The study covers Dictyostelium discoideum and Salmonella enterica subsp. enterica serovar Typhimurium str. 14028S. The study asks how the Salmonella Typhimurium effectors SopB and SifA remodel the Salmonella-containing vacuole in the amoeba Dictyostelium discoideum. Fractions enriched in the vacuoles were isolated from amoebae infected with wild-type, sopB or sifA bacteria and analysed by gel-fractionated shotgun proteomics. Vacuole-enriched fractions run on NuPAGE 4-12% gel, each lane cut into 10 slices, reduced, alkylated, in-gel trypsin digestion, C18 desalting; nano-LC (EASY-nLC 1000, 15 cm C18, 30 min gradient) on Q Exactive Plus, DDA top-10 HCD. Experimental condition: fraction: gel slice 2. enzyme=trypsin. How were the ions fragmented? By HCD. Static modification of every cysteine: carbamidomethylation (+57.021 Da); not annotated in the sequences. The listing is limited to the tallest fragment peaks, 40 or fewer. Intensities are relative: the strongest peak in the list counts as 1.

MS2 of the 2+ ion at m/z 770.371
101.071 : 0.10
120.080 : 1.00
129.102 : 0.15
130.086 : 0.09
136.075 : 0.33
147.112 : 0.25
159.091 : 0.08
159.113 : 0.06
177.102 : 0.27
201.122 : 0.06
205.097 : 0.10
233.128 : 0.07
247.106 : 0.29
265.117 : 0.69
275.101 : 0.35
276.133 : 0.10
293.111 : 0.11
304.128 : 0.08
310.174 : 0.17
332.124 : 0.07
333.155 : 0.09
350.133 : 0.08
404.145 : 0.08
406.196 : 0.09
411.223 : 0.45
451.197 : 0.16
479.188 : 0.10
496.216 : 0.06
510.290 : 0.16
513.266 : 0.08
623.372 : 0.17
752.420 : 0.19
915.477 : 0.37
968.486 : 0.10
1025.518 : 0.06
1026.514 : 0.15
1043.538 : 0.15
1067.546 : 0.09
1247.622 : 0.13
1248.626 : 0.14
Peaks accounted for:
mz,ion
101.071,Q immonium
120.080,F immonium
129.102,y1-H2O
130.086,y1-NH3
136.075,Y immonium
147.112,y1
177.102,GF-CO internal
201.122,VT internal
205.097,GF internal
265.117,a2
275.101,b2-H2O
276.133,FQ internal
293.111,b2
310.174,y2
332.124,b3-H2O
333.155,GFQ internal
350.133,b3
406.196,YEL internal
411.223,y3
479.188,b4-H2O
496.216,YGFQ internal
510.290,y4
513.266,y8-H2O++
623.372,y5
752.420,y6
915.477,y7
1025.518,y8-H2O
1026.514,y8-NH3
1043.538,y8
1247.622,y10
1248.626,y10 13C
Sequences that fit:
#1 EYGFQYELVTYK (confidence 0.99)
Modified residues: none
Molecular formula: C74H102N14O22
Bond coverage: 10 of 11
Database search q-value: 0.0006
Source protein: Probable UDP-glucose:glycoprotein glucosyltransferase A (ggtA, Q8T191)
Organism: Dictyostelium discoideum
Order taken from the database: E1-Y2